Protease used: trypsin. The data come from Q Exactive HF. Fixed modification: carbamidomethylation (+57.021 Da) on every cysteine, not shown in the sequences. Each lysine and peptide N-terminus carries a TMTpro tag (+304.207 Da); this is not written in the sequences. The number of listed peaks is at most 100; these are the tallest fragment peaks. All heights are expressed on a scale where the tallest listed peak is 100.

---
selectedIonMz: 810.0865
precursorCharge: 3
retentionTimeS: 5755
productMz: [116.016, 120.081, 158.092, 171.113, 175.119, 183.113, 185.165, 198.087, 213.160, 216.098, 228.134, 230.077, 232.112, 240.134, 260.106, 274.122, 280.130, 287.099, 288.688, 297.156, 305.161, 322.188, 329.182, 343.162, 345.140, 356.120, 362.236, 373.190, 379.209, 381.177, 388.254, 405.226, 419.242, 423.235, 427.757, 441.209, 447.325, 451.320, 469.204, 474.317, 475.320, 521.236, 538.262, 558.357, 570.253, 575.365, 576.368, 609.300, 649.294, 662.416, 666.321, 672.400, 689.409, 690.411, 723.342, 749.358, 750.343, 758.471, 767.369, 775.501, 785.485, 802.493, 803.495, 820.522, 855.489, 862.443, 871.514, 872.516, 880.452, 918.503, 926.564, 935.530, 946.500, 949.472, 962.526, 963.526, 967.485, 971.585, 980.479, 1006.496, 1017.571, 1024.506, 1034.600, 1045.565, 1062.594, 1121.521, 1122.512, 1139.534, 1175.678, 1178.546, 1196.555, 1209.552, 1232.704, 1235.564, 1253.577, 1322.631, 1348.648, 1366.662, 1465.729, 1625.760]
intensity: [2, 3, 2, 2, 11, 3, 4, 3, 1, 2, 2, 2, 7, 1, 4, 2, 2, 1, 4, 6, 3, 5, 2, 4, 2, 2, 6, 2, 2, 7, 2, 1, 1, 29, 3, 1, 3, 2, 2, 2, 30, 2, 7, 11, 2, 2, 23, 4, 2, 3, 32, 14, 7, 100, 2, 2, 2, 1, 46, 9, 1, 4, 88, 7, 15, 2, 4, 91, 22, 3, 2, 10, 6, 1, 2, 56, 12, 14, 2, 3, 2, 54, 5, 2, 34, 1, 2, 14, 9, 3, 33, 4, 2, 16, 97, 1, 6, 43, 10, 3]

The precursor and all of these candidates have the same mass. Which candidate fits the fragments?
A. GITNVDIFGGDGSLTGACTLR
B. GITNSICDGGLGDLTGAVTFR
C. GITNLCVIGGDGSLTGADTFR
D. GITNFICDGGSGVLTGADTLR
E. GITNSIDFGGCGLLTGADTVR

Choice C, GITNLCVIGGDGSLTGADTFR. Tally of matched b and y ions: 6 for A, 7 for B, 25 for C, 5 for D and 5 for E.

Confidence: secure, 99%
Matched peaks:
120.081: imm. F
158.092: y1-NH3
171.113: int. IG
175.119: y1
185.165: int. VI-CO
198.087: int. TN-H2O
213.160: int. VI
216.098: int. TN
228.134: int. NL
230.077: int. GGD
232.112: int. CV-CO
260.106: int. CV
274.122: int. LC
287.099: int. GGDG
305.161: y2-NH3
322.188: y2
329.182: int. ITN
343.162: int. IGGD
345.140: int. TGAD
362.236: b1
373.190: int. LCV
405.226: y3-H2O
423.235: y3
447.325: a2
475.320: b2
521.236: y4-NH3
538.262: y4
558.357: b3-H2O
576.368: b3
609.300: y5
649.294: y6-NH3
662.416: a4
666.321: y6
672.400: b4-H2O
690.411: b4
749.358: y7-H2O
750.343: y7-NH3
767.369: y7
775.501: a5
785.485: b5-H2O
803.495: b5
862.443: y8-H2O
880.452: y8
935.530: a6
946.500: b6-NH3
949.472: y9-H2O
963.526: b6
967.485: y9
1006.496: y10-H2O
1024.506: y10
1034.600: a7
1045.565: b7-NH3
1062.594: b7
1121.521: y11-H2O
1122.512: y11-NH3
1139.534: y11
1175.678: b8
1178.546: y12-H2O
1196.555: y12
1232.704: b9
1235.564: y13-H2O
1253.577: y13
1348.648: y14-H2O
1366.662: y14
1465.729: y15
1625.760: y16